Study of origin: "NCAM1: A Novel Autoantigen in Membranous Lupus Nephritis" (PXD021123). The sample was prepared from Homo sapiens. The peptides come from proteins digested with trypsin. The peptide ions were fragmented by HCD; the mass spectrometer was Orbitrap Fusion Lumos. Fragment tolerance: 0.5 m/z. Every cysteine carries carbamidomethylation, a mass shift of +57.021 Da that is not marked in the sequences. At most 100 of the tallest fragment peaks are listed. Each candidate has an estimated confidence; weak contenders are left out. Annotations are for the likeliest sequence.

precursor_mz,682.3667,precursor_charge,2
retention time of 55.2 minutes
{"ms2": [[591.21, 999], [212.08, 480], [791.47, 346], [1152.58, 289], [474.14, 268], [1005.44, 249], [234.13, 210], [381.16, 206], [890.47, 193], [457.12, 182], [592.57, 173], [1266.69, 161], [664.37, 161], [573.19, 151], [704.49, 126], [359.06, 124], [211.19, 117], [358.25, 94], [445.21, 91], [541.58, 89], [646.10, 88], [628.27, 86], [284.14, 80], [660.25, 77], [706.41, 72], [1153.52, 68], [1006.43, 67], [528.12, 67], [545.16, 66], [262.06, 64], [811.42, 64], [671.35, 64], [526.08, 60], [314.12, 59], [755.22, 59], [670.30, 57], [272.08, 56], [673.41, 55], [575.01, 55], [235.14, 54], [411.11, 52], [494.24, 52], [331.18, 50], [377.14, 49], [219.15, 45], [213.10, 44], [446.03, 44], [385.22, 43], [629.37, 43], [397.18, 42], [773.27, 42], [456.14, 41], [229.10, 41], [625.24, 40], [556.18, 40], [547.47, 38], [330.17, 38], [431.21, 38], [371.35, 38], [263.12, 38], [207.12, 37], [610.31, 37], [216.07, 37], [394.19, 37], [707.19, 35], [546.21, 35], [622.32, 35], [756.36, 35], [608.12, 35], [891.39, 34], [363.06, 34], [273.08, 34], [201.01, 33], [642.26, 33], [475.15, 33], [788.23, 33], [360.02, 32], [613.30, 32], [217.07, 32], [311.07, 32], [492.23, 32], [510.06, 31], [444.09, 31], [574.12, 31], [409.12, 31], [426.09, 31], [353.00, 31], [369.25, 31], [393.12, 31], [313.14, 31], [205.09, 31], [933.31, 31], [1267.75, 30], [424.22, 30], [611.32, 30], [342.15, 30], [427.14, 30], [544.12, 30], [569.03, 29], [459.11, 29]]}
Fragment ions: y2 +SK (234.13) | y3 +F (381.16) | y4 +L (494.24) | y5 +P (591.21) | y6 +I (704.49) | y7 +S (791.47) | y8 +V (890.47) | y9 +D (1005.44) | y10 +F (1152.58) | y11 +N (1266.69) | b2 +PN (212.08) | b3 +F (359.06) | b4 +D (474.14) | b5 +V (573.19) | b6 +S (660.25) | y2-H2O (216.07) | b3-NH3 (342.15) | b4-H2O (456.14) | b4-NH3 (457.12) | b5-NH3 (556.18) | b6-H2O (642.26) | a3 (331.18) | a5 (545.16) | b3 isotope (360.02) | b4 isotope (475.15) | b5 isotope (574.12) | y8 isotope (891.39) | y9 isotope (1006.43) | y10 isotope (1153.52) | y11 isotope (1267.75)
First choice: PNFDVSIPLFSK
Reliability: high, 99%
Not ruled out: none close
Formula: C65H98N14O18; Source protein: Exostosin-1 (EXT1, Q16394); Residues: 228-239; Taxon: Homo sapiens; Neutral mass: 1362.719 Da; Residues the ladder does not order: S11-K12